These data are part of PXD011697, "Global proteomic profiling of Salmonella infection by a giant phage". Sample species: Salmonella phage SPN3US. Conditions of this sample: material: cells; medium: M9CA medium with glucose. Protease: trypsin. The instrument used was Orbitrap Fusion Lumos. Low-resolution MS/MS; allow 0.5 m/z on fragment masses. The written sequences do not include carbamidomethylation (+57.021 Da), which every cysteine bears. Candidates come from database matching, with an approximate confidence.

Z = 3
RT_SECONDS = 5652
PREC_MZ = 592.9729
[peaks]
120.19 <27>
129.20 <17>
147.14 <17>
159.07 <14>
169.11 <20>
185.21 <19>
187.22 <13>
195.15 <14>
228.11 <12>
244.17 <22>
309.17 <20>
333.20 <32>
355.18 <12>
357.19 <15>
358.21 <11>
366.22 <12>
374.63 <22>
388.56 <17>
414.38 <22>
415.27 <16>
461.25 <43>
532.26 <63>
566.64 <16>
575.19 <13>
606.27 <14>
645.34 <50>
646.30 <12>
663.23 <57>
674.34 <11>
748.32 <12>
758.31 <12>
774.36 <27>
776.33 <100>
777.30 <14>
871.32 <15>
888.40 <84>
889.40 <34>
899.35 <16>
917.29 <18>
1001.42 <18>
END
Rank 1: GHNPAEGLINELAGAWK, 99%
Explained intensity: 63%
Measured neutral mass: 1775.897 Da
Residues the ladder does not order: G1-H2, P4-E6, G14-A15
Matched peaks: 147.14 (y1), 159.07 (imm W), 195.15 (b2), 309.17 (b3), 333.20 (y2), 388.56 (b8++), 461.25 (y4), 532.26 (y5), 566.64 (b11++), 606.27 (b6), 645.34 (y6), 646.30 (y6 isotope), 663.23 (b7), 758.31 (b8-H2O), 774.36 (y7), 776.33 (b8), 777.30 (b8 isotope), 888.40 (y8), 1001.42 (y9)